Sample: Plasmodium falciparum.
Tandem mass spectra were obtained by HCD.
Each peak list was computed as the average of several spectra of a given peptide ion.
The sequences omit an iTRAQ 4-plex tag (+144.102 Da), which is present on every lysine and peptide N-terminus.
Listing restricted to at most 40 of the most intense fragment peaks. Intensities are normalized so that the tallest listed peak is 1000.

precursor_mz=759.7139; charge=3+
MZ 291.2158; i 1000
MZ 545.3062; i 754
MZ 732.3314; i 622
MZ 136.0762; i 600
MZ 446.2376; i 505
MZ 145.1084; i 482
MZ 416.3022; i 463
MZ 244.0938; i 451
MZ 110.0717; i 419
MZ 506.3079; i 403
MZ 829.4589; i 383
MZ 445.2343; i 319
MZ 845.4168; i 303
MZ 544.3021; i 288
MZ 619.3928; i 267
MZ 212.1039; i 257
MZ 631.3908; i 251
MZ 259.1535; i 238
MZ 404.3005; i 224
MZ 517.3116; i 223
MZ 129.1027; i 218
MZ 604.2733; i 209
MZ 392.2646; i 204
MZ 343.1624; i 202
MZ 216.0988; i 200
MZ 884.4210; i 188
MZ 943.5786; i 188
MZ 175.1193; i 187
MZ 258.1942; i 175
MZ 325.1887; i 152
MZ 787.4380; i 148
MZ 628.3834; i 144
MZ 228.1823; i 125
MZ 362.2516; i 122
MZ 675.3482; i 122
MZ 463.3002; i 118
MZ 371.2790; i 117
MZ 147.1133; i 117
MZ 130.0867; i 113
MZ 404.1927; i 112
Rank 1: DQSEQIMNEDPNLINTK
Certainty: secure, 99%
Modifications: only the fixed ones
Elemental formula: C89[13C]6H157N25[15N]2O35S
Calculated mass: 2276.1198 Da
Explained intensity: 33%
Backbone bonds with an ion: 8 of 16
Order not fixed by the main ion series: D1-E4, M7-D10, P11-L13
Peaks accounted for: {"y1": 291.2158, "y2": 392.2646, "y3": 506.3079, "y4": 619.3928, "y7": 943.5786, "b4": 604.2733, "b5": 732.3314, "b6": 845.4168, "int. PNL": 325.1887, "intact tag": 145.1084}